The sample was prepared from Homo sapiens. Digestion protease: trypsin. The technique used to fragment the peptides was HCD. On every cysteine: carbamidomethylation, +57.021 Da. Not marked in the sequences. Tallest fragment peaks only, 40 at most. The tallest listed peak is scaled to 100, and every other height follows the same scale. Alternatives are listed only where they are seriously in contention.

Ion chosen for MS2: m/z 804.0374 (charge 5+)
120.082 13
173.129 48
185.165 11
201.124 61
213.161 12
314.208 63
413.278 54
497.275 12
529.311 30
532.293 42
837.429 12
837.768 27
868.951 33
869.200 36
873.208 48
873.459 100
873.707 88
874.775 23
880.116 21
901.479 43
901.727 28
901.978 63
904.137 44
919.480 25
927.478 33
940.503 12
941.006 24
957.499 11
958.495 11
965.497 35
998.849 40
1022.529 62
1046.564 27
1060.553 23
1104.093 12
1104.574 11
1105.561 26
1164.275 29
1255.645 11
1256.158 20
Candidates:
  SLLVIPNTLAVNAAQDSTDLVAKLRAFHNEAQVNPER at M+1 (85%)
Modifications: none
Chemical formula: C175H288N52O56
Theoretical neutral mass: 4014.1287 Da
Bond coverage: 9 of 36
Protein match: T-complex protein 1 subunit alpha (TCP1, P17987)
Measured neutral mass: 4015.151 Da (M+1 peak)
Fragment assignments:
m/z 314.21: b3
m/z 201.12: b2
m/z 413.28: b4
m/z 173.13: a2
m/z 965.50: y26+++
m/z 927.48: y25+++
m/z 837.77: y22+++ M+1
m/z 941.01: y16++ M+1
m/z 880.12: y23+++
m/z 120.08: immonium F
m/z 1104.09: y19++
m/z 497.28: internal-PNTLA
m/z 940.50: y16++
m/z 837.43: y22+++
m/z 1255.65: y22++